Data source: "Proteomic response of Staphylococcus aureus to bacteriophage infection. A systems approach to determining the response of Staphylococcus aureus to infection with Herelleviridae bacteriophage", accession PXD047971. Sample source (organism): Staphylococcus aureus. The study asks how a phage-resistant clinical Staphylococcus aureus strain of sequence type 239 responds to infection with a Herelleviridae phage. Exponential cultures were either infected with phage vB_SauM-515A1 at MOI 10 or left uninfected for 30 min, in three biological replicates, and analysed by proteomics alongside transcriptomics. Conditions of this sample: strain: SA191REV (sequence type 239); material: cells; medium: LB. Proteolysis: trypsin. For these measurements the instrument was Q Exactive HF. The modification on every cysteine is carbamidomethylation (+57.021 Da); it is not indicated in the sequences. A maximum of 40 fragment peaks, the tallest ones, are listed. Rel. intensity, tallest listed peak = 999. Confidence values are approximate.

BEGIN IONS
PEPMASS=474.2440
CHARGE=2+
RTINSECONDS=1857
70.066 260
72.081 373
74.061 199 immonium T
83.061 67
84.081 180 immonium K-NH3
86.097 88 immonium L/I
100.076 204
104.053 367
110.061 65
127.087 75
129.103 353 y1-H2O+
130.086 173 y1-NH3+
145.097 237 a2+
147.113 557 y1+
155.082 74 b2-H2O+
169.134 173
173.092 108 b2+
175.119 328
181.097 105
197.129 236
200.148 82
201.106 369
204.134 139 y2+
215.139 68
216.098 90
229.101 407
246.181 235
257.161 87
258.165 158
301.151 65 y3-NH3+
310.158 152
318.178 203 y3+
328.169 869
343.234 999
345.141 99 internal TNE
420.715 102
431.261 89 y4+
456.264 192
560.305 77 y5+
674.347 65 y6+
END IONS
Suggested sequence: ATTNEINGK 99%
Molecular formula: C38H66N12O16 | Calculated mass: 946.4720 Da | Precursor error: +1.6 ppm | Intensity explained: 31% | Cleavages seen: 7 of 8 | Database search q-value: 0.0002 | Protein: Alanine--tRNA ligase (alaS, P67010)